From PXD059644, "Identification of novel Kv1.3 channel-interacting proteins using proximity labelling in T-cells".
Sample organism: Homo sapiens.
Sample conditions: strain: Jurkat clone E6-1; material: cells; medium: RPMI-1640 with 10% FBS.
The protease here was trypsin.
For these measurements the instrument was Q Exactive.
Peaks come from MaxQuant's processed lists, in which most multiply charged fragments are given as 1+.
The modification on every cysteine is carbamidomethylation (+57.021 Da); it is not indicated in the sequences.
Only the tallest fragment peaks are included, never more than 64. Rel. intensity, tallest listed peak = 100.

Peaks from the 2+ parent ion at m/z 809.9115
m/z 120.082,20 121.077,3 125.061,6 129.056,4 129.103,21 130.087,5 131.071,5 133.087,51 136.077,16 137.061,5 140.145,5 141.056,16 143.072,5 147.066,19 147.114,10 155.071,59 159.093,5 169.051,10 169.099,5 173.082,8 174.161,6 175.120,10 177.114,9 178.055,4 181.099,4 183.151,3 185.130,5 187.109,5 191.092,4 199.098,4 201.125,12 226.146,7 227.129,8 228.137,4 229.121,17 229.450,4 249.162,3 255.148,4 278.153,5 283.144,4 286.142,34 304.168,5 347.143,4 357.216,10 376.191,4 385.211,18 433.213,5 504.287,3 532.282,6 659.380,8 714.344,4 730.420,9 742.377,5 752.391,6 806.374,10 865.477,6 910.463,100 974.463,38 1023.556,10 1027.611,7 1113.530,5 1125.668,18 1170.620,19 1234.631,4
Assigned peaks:
120.082 → imm(F)
175.120 → y1
201.125 → a2
229.121 → b2
286.142 → b3
304.168 → GVF internal
347.143 → M(ox)AQ internal
357.216 → a4
385.211 → b4
504.287 → a5
532.282 → b5
742.377 → y7-64
806.374 → y7
910.463 → y9-64
974.463 → y9
1023.556 → y10-64
1170.620 → y11-64
Call: DLGVFIPAPM(ox)AQGMR 0.60 / DLGVFIPAPMAQGM(ox)R 0.35
The site of the modification is ambiguous.
From protein: Eukaryotic translation initiation factor 4 gamma 2 (EIF4G2, P78344)
Protein's organism: Homo sapiens